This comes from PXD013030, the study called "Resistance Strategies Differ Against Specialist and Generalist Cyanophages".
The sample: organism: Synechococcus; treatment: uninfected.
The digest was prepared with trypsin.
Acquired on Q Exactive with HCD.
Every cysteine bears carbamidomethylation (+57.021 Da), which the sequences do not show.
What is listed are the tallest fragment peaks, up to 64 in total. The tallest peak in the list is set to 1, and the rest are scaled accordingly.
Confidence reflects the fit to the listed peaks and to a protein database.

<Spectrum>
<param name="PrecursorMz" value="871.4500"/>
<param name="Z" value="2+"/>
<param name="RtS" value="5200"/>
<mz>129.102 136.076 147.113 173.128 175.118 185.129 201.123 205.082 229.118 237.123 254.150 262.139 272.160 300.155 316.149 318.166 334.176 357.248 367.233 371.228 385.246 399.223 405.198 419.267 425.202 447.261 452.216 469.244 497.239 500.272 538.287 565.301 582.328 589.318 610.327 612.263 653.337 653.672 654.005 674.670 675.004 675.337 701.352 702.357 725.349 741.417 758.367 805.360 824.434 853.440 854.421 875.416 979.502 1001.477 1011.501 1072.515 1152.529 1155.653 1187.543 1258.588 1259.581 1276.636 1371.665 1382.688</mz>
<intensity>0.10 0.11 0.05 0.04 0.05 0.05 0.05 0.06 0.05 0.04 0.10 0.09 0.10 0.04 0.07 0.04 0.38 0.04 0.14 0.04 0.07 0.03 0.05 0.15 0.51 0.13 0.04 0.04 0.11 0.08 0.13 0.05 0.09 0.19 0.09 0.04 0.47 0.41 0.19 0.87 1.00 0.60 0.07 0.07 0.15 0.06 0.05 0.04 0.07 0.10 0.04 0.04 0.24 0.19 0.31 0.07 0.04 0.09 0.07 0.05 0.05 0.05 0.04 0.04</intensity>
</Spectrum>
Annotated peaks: y1 175.118; y7 805.360; y9 1001.477; y10 1072.515; y11 1187.543; y12 1258.588; y13 1371.665; b3 371.228; b7 741.417; immonium Y 136.076; y12 iso1 1259.581
Match: LKELADAPVGYSGHER (confidence 0.90)
Modifications: none
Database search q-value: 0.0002
Order not shown by the fragments: L1-E3, P8-V9, G10-E15